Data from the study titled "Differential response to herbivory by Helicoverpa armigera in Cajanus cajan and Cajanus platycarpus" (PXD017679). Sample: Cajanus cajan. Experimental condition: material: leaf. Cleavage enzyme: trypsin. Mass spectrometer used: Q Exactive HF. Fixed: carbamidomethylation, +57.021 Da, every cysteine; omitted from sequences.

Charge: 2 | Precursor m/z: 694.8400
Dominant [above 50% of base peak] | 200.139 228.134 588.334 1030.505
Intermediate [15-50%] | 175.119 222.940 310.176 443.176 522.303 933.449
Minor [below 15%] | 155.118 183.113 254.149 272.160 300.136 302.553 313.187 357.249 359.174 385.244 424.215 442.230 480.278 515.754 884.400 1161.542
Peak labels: 588.334 y5; 933.449 y8; 1030.505 y9; 515.754 y9^2; 1161.542 y10; 228.134 b2; 359.174 b3; 200.139 a2; 313.187 int PSK; 442.230 int PSKE; 443.176 int PTED
Best candidate: NIMPTEDPSKEK
Confidence: 90%
PTMs: none
Elemental formula: C58H97N15O22S
Intensity explained: 66%
Backbone bonds with an ion: 4 of 11
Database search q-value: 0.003
Source protein: Lipoxygenase (KK1_043046, A0A151R074)
Location: 778-789
Residues the ladder does not order: N1-I2, T5-D7, P8-K12